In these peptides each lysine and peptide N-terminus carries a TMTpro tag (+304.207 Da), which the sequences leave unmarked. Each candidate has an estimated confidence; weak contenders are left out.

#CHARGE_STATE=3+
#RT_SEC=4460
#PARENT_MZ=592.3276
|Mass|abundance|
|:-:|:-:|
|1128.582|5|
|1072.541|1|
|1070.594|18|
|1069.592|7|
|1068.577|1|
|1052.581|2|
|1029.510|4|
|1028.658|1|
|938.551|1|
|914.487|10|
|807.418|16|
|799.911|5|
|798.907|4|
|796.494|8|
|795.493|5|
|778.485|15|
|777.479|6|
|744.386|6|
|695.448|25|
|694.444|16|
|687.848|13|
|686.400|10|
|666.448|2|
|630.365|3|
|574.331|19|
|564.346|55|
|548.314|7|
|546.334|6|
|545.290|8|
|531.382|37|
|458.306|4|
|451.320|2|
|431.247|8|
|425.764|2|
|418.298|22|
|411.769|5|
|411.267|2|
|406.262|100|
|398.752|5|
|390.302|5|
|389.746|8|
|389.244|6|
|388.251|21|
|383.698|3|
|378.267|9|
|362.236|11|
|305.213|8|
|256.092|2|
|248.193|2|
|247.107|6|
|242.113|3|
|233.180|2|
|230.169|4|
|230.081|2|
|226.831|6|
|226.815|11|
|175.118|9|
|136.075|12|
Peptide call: WRVDNNPMGLLR
Probability correct: 90%
PTMs: only the fixed ones | Chemical formula: C72[13C]7H128N22[15N]2O20S | Monoisotopic mass: 1773.9633 Da | Backbone bonds with an ion: 8 of 11 | Precursor neutral mass: 1773.961 Da
Annotation: {"175.118": "y1 +R", "458.306": "y4 +GLL", "686.400": "y6 +PM", "914.487": "y8 +NN", "1029.510": "y9 +D", "1128.582": "y10 +V", "431.247": "b4++", "545.290": "b6++ +NN", "687.848": "b9++ +PMG", "744.386": "b10++ +L", "630.365": "b2-NH3", "1072.541": "b6-NH3", "305.213": "cleaved tag"}

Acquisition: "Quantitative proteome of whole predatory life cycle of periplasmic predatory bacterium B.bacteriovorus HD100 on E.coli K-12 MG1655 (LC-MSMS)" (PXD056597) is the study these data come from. organism=Bdellovibrio bacteriovorus HD100. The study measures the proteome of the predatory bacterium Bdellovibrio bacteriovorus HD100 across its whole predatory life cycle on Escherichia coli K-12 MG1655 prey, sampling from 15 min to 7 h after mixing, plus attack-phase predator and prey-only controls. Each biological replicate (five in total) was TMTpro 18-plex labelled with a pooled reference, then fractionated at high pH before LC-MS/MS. Conditions of this sample: strain: HD100 and K-12 MG1655; material: cell pellet; genotype: wild type; medium: Ca/HEPES buffer. Protease used: trypsin. Instrument for these spectra: Orbitrap Fusion Lumos.